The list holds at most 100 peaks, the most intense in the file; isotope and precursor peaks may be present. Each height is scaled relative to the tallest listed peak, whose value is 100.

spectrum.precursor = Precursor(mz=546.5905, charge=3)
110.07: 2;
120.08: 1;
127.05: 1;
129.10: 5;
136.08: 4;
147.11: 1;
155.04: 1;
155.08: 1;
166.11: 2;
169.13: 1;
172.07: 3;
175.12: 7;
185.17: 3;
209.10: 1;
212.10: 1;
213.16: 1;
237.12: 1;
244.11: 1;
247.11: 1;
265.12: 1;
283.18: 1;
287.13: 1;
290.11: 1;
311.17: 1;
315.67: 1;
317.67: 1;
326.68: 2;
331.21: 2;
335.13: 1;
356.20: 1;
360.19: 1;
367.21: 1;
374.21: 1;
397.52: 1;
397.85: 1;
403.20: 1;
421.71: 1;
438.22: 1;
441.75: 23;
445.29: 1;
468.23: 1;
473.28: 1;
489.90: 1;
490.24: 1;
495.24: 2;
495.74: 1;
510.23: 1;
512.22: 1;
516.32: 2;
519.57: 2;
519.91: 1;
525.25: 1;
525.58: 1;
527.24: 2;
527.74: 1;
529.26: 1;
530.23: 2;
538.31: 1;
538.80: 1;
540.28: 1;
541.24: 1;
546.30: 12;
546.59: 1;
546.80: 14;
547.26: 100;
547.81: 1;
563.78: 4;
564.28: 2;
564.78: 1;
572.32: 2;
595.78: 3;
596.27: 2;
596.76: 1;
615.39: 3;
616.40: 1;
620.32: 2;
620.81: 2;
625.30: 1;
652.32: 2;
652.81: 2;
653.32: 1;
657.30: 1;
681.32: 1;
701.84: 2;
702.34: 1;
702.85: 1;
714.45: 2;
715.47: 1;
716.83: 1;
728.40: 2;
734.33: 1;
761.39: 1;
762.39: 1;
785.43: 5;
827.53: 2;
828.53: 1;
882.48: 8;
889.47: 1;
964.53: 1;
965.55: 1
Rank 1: GNYLHFM(+15.99)ESPDRR
Chance of being right: 0.99
Mods: oxidation on M7 | Precursor mass error: +4.9 ppm | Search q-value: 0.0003 | Organism: Acididesulfobacillus acetoxydans | Measured neutral mass: 1636.750 Da | Stretches of unproven order: G1-N2, F6-E8, S9-D11
Peak labels: 175.12 y1, 331.21 y2, 166.11 y2(2+), 315.67 y5(2+), 527.24 y8(2+), 595.78 y9(2+), 652.32 y10(2+), 172.07 b2, 335.13 b3, 495.24 y8-CH4SO(2+), 563.78 y9-CH4SO(2+), 620.32 y10-CH4SO(2+), 155.04 b2-NH3, 525.25 parent-CH4SO(3+), 110.07 Imm-H, 120.08 Imm-F, 136.08 Imm-Y, 495.74 y8-CH4SO(2+)+i, 525.58 parent-CH4SO(3+)+i, 527.74 y8(2+)+i, 564.28 y9-CH4SO(2+)+i, 564.78 y9-CH4SO(2+)+2i

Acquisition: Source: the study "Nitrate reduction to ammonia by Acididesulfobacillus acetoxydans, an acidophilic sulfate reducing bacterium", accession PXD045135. Sampled organism(s): Acididesulfobacillus acetoxydans. Sample conditions: strain: DSM 29876; material: cells; medium: anoxic basal medium with glycerol and yeast extract; time: mid-exponential phase; treatment: nitrate as electron acceptor (20 mM nitrate). Proteolytic enzyme: trypsin. Spectra were recorded on Orbitrap Exploris 480 using HCD fragmentation.